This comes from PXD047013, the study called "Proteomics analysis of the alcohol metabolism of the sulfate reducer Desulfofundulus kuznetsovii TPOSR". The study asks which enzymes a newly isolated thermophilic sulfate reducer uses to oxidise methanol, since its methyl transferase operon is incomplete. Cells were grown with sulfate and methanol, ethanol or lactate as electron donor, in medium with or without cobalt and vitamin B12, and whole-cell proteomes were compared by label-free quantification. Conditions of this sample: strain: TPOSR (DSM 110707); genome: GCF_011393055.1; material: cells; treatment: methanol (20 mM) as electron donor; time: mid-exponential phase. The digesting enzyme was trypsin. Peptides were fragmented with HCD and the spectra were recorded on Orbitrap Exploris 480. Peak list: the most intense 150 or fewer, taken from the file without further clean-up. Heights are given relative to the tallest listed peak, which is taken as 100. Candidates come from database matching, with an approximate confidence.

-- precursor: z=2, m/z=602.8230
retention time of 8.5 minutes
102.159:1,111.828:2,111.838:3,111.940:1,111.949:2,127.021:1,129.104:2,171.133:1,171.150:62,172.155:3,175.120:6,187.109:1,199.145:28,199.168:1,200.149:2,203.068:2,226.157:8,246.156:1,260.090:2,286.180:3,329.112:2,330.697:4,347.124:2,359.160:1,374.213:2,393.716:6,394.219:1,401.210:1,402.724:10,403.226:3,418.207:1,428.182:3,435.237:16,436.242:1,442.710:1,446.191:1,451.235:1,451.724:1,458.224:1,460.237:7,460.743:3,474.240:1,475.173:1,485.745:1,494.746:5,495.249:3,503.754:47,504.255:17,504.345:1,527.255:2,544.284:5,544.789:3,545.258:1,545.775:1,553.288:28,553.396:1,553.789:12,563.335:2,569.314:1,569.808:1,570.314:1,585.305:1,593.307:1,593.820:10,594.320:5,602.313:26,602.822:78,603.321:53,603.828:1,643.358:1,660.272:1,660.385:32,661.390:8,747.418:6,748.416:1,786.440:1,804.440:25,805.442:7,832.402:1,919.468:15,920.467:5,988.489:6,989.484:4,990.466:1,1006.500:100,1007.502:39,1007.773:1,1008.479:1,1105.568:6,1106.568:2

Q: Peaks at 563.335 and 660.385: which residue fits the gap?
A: Between the peaks lies a gap of 97.050, matching proline (P), for which the residue mass is 97.053.

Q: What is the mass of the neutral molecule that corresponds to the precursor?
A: With 1.00728 as the proton mass, (m/z − 1.00728) × 2 = 1203.631 Da.

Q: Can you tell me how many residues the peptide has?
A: It contains 11 residues.

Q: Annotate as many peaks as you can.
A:
175.120 → y1 +R
435.237 → y3 +PY
563.335 → y4 +K
660.385 → y5 +P
330.697 → y5^2
747.418 → y6 +S
374.213 → y6^2
804.440 → y7 +G
402.724 → y7^2
919.468 → y8 +D
460.237 → y8^2
1006.500 → y9 +S
503.754 → y9^2
1105.568 → y10 +V
553.288 → y10^2
199.145 → b2 +VV
286.180 → b3 +S
458.224 → b5 +DG
545.258 → b6 +S
418.207 → y3-NH3
643.358 → y5-NH3
393.716 → y7-H2O^2
451.235 → y8-H2O^2
451.724 → y8-NH3^2
988.489 → y9-H2O
494.746 → y9-H2O^2
544.284 → y10-H2O^2
171.150 → a2
593.820 → precursor-H2O^2
602.822 → precursor^2
187.109 → int VS
203.068 → int SD
226.157 → int PK
260.090 → int SDG
347.124 → int SDGS
359.160 → int VSDG
172.155 → a2 iso1
200.149 → b2 iso1
394.219 → y7-H2O^2 iso1
403.226 → y7^2 iso1
436.242 → y3 iso1
460.743 → y8^2 iso1
495.249 → y9-H2O^2 iso1
504.255 → y9^2 iso1
544.789 → y10-H2O^2 iso1
553.789 → y10^2 iso1
594.320 → precursor-H2O^2 iso1
603.321 → precursor^2 iso1
603.828 → precursor^2 iso2
661.390 → y5 iso1
748.416 → y6 iso1
805.442 → y7 iso1
920.467 → y8 iso1
1007.502 → y9 iso1
1106.568 → y10 iso1

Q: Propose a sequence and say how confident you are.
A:
* VVSDGSPKPYR	99%

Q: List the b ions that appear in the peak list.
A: b2, b3, b5 and b6.

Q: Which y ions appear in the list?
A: y1, y3, y4, y5, y6, y7, y8, y9 and y10.

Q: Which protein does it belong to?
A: NADH-quinone oxidoreductase subunit D (nuoD, A0A6N7IQ97, Desulfofundulus thermobenzoicus), residues 312 to 322; number of other genes with the same peptide: 1.

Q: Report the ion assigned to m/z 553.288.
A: m/z 553.288 is identified as y10^2, representing the last 10 residues (VSDGSPKPYR), charge 2+.